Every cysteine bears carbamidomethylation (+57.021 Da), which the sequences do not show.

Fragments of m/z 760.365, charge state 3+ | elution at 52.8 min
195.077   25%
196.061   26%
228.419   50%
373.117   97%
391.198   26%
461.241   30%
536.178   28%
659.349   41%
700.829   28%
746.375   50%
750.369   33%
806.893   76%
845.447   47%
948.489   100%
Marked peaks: 461.241 y5; 948.489 y10; 700.829 y14 2+; 750.369 y15 2+ +V; 806.893 y16 2+ +L; 373.117 b4-H2O; 536.178 b5-H2O; 391.198 int GGYL
First choice: EM[Oxidation]GGYLLVDEAHSMGVLGATGR, 60%

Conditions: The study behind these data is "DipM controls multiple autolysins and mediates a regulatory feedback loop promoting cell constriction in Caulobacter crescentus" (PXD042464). The sample analysed here came from Caulobacter vibrioides. Recorded for this sample: strain: NA1000 derivative; material: cells; extract: anti-FLAG co-immunoprecipitation after formaldehyde crosslinking. Digestion of the proteins employed trypsin. Precursors were fragmented using HCD; instrument: Q Exactive Plus.